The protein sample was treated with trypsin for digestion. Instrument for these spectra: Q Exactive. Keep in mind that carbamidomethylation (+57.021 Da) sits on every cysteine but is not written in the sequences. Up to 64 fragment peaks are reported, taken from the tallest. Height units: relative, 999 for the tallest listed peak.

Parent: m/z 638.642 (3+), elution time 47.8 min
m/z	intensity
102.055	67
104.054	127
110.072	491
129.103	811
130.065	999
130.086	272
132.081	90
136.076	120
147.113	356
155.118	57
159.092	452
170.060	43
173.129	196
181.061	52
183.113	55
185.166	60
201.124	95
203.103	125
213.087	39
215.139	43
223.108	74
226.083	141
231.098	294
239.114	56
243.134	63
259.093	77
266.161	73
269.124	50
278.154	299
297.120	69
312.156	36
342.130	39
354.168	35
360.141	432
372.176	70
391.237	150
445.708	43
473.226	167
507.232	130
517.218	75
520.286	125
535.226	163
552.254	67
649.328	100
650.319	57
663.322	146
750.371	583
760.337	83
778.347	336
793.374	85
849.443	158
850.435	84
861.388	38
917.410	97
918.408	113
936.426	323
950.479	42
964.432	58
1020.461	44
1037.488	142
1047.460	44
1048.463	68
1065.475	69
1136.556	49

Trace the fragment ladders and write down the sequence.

The neutral mass is 1912.904 Da for the 3+ precursor at m/z 638.642.

y ladder, starting at 19.018 for water plus a proton, read from the C-terminus:
y1 147.113: +128.095 = K
y2 278.154: +131.041 = M
y3 391.237: +113.083 = L/I
y4 520.286: +129.049 = E
y5 649.328: +129.042 = E
y6 750.371: +101.043 = T
y7 849.443: +99.072 = V
y8 950.479: +101.036 = T
y9 1136.556: +186.077 = W
MH+ exceeds the last y ion by 777.36, corresponding to a gap, left open

b series from the N-terminal end, starting value H+ (1.007):
b(n) 226.083: +225.076 = a gap, left open
b(n) 297.120: +71.037 = A
b(n) 535.226: +238.106 = a gap that could be H + T
b(n) 663.322: +128.096 = K
b(n) 778.347: +115.025 = D
b(n) 964.432: +186.085 = W
b(n) 1065.475: +101.043 = T

Result: <gap 225.076>A<gap 238.106>KDWTVTEELMK, incomplete where a mass is shown. L = Leu or Ile.

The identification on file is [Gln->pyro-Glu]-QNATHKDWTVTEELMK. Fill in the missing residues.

[Gln->pyro-Glu]-QN weighs 225.075, for the gap of 225.076.
TH weighs 238.107, for the gap of 238.106.
Total: 1912.899 Da calculated, 1912.904 Da from the precursor.

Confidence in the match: confident, 99%
Peak assignments: 147.113 -> y1 +K, 278.154 -> y2 +M, 391.237 -> y3 +L, 520.286 -> y4 +E, 649.328 -> y5 +E, 750.371 -> y6 +T, 849.443 -> y7 +V, 950.479 -> y8 +T, 1136.556 -> y9 +W, 226.083 -> b2 +[Gln->pyro-Glu]-QN, 297.120 -> b3 +A, 535.226 -> b5 +TH, 663.322 -> b6 +K, 778.347 -> b7 +D, 964.432 -> b8 +W, 1065.475 -> b9 +T, 129.103 -> y1-H2O, 130.086 -> y1-NH3, 517.218 -> b5-H2O, 760.337 -> b7-H2O, 1047.460 -> b9-H2O, 1048.463 -> b9-NH3, 269.124 -> a3, 507.232 -> a5, 1037.488 -> a9, 173.129 -> int TV-CO, 183.113 -> int TV-H2O, 201.124 -> int TV, 203.103 -> int TE-CO, 213.087 -> int TE-H2O, 215.139 -> int EL-CO, 231.098 -> int TE, 239.114 -> int TH, 243.134 -> int EL, 259.093 -> int EE, 266.161 -> int HK, 342.130 -> int TEE-H2O, 354.168 -> int EEL-H2O, 360.141 -> int TEE, 372.176 -> int EEL, 473.226 -> int TEEL, 102.055 -> immonium E, 104.054 -> immonium M, 110.072 -> immonium H, 159.092 -> immonium W